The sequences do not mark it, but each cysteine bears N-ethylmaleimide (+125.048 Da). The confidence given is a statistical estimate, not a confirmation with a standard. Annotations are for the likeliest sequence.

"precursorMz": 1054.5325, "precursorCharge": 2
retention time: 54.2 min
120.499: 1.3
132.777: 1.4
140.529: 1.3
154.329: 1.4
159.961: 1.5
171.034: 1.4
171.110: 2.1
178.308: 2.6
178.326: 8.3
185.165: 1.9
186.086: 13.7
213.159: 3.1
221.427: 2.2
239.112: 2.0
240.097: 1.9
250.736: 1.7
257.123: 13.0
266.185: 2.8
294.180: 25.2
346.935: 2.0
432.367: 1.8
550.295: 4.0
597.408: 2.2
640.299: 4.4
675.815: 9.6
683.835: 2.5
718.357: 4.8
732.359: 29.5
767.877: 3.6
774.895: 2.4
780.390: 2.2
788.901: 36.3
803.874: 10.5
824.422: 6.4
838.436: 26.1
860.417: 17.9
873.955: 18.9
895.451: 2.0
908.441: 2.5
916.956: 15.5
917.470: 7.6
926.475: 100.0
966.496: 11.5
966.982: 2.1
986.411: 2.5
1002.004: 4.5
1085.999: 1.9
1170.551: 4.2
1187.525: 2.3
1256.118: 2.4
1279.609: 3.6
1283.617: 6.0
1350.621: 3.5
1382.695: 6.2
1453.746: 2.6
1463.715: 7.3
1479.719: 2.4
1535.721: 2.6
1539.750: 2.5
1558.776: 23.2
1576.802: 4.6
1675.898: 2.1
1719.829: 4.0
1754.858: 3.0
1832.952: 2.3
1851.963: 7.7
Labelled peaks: y15 at 1558.776 | y17 at 1754.858 | y18 at 1851.963 | y18(2+) at 926.475 | b2 at 186.086 | b3 at 257.123 | b6 at 550.295 | b15 at 1535.721 | b16(2+) at 803.874 | b17 at 1719.829 | b17(2+) at 860.417 | b18(2+) at 916.956 | b19(2+) at 966.496 | b20(2+) at 1002.004 | y18-H2O(2+) at 917.470 | b3-H2O at 239.112 | b3-NH3 at 240.097 | b18-NH3(2+) at 908.441 | internal IV-CO at 185.165 | internal IV at 213.159 | internal PPV at 294.180
Call: NAAPPVPESNRTEGDAIIVAS - 99%
Modifications: none | Monoisotopic mass: 2107.0546 Da | Precursor error: -2.0 ppm | Intensity explained: 53% | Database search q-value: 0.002 | Residues whose order the peaks leave open: N1-A2, P5-V6, P7-D15

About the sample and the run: Organisms in this study: Yarrowia lipolytica and Rhodotorula toruloides. Recorded for this sample: strain: IFO0880; material: cells; method: label-free data-dependent acquisition, Orbitrap Fusion Lumos. Peptides were produced with trypsin as the protease. Fragmentation mode: HCD.